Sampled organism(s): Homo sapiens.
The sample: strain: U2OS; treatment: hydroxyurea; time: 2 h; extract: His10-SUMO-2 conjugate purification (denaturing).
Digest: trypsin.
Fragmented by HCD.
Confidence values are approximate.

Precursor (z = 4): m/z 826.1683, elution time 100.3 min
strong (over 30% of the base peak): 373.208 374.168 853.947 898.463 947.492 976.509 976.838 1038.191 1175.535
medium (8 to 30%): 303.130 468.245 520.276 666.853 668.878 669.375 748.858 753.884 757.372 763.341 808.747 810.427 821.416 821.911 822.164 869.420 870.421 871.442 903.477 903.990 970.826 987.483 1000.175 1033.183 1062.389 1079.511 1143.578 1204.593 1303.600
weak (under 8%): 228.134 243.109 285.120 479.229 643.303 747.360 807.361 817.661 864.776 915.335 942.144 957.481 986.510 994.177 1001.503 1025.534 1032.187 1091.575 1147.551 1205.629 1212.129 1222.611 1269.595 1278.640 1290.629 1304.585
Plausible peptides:
1. STNASFTLGHGFQFVSLSSPLHNHTLFPEK isolated at M+1, probability 90%
Molecular formula: C151H222N40O44; Matched intensity: 51%; Order taken from the database: S1-T2, L8-F14, P20-L26, P28-K30
Ions assigned: 976.838 -> b27+++, 853.947 -> y15++, 976.509 -> y26+++, 373.208 -> y3, 1038.191 -> y28+++, 898.463 -> y24+++, 947.492 -> y25+++, 374.168 -> b4, 303.130 -> b3, 753.884 -> y13++, 903.477 -> y16++, 1000.175 -> y27+++, 520.276 -> y4, 666.853 -> y11++, 821.416 -> prec-H2O++++, 810.427 -> y14++, 864.776 -> y23+++, 285.120 -> b3-H2O